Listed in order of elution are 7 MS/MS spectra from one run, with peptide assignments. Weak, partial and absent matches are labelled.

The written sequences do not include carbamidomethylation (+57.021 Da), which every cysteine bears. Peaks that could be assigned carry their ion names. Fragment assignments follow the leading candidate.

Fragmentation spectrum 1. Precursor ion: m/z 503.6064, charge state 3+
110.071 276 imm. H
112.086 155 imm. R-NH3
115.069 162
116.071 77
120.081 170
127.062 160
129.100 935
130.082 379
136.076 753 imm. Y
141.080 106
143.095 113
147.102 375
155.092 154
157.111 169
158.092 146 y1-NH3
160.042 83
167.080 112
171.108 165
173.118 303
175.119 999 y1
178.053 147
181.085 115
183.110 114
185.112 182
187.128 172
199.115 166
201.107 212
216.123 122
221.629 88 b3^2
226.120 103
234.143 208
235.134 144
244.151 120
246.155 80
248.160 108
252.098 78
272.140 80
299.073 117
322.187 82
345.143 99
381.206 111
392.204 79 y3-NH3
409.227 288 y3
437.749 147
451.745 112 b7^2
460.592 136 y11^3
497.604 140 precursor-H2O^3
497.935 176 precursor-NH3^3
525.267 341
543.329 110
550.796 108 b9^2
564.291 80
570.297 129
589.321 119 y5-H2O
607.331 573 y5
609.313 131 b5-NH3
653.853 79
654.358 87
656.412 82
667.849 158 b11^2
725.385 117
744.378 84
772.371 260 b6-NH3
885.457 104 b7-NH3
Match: ERRPSYLPTPHR, good, 90%
Mods: none; Theoretical neutral mass: 1507.8008 Da; Bonds covered: 5 of 11; Residues the ladder does not order: P4-L7, P8-T9, P10-H11

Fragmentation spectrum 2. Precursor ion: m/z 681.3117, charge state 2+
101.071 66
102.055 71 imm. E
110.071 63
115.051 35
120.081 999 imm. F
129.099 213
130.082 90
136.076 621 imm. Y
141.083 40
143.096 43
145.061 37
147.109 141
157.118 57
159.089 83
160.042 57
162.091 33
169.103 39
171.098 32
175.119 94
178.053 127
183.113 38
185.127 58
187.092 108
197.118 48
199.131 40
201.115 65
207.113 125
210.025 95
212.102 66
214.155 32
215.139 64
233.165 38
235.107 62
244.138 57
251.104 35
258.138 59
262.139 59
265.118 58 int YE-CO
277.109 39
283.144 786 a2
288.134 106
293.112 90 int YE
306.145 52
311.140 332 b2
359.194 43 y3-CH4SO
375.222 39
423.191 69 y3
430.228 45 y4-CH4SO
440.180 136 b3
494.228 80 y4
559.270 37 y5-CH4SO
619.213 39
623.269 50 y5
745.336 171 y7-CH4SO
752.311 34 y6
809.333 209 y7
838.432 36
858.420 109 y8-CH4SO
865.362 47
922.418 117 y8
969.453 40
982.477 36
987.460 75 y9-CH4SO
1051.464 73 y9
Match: FYELGEEAM(ox)EK, good, 90%
Mods: oxidation on M9; Theoretical neutral mass: 1360.5857 Da; Bonds covered: 7 of 10; Residues the ladder does not order: F1-Y2, M9-K11

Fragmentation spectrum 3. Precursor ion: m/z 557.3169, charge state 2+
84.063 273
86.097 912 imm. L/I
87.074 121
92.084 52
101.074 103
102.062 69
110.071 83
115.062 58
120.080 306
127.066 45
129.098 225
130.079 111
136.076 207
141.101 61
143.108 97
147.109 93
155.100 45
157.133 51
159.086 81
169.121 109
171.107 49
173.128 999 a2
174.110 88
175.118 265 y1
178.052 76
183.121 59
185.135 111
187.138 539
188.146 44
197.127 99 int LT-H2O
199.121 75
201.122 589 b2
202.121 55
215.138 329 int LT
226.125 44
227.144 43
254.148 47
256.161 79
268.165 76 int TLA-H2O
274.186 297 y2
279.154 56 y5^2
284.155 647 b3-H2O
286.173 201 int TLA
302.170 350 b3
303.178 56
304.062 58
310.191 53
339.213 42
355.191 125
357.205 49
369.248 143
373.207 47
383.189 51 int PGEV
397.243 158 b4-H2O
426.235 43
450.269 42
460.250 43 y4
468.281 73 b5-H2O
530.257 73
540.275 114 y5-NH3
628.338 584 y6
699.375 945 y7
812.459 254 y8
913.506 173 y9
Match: SLTLAAPGEVR, firm, 99%
Mods: none; Theoretical neutral mass: 1112.6190 Da; Bonds covered: 8 of 10; Residues the ladder does not order: S1-L2, G8-E9

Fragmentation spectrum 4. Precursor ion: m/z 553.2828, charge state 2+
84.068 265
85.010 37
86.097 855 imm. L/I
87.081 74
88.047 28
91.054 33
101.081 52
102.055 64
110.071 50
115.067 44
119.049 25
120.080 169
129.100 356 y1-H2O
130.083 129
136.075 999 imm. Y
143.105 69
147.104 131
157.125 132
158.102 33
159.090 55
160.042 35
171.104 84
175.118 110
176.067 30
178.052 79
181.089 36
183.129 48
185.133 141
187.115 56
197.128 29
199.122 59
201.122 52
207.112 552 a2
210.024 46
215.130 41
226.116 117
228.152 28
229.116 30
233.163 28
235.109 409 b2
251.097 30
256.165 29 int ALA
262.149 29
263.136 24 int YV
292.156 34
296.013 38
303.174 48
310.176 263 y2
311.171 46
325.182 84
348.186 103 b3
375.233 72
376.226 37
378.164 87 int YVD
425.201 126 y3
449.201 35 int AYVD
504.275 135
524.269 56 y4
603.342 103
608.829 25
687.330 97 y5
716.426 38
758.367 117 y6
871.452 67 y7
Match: YALAYVDYK, firm, 99%
Mods: none; Theoretical neutral mass: 1104.5492 Da; Bonds covered: 6 of 8; Residues the ladder does not order: Y1-A2, Y8-K9

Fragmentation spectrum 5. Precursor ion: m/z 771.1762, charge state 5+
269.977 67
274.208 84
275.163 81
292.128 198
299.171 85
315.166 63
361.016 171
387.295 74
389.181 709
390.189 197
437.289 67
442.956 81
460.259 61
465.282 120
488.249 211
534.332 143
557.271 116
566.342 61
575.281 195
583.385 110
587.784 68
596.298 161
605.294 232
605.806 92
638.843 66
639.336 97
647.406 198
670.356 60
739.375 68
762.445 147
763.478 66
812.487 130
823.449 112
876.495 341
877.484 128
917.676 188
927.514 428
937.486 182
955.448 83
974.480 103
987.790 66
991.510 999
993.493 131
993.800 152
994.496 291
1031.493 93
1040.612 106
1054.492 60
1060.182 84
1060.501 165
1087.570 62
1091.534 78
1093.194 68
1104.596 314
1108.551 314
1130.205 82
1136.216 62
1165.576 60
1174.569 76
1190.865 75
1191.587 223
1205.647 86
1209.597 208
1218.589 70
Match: no reliable match

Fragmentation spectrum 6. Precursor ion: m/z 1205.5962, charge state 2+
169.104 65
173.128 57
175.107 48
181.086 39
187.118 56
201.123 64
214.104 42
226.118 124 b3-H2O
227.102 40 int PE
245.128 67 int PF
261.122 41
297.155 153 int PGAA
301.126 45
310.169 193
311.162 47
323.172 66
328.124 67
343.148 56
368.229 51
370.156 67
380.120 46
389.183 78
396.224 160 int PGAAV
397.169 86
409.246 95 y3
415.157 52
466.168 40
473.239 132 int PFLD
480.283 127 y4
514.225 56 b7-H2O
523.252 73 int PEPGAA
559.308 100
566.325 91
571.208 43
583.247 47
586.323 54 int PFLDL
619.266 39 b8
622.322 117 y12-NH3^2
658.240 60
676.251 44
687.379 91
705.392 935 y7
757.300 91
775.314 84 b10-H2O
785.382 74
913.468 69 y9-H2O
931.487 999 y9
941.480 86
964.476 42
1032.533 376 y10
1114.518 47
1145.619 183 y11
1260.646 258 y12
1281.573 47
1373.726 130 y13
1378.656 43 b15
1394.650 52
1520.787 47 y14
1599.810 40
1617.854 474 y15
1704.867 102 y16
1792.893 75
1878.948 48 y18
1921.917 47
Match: VSGGSGSSSSPFLDLTPEPGAAVYK, firm, 99%
Mods: none; Theoretical neutral mass: 2409.1700 Da; Bonds covered: 13 of 24; Residues the ladder does not order: V1-S7, P17-E18, P19-A21, V23-K25

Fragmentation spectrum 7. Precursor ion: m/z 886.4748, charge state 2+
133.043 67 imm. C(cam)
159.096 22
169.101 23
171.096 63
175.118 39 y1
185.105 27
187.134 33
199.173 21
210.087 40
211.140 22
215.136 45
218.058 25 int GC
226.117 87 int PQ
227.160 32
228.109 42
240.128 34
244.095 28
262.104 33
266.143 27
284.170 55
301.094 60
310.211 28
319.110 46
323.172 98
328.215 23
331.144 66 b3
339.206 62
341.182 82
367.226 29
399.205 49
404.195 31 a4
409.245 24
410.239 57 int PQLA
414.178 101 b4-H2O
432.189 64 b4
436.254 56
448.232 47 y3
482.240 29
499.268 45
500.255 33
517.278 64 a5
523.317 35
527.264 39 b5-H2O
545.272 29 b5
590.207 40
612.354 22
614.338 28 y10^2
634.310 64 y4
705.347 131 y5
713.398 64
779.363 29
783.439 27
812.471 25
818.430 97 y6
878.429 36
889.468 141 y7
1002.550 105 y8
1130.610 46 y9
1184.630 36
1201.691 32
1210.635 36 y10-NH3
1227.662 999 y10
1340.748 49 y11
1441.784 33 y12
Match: LGCTLPQLAIAWCLR, firm, 99%
Mods: only the fixed ones; Theoretical neutral mass: 1770.9273 Da; Bonds covered: 11 of 14; Residues the ladder does not order: L1-C3, C13-L14

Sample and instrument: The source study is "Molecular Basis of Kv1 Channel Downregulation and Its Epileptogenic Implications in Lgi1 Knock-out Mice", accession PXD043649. The sample comes from Mus musculus. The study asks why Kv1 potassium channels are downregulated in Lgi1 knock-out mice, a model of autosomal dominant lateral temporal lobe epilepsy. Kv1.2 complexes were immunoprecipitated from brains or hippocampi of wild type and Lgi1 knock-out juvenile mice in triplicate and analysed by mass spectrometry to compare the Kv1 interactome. The proteins were cleaved with trypsin. The measurements were made on Q Exactive.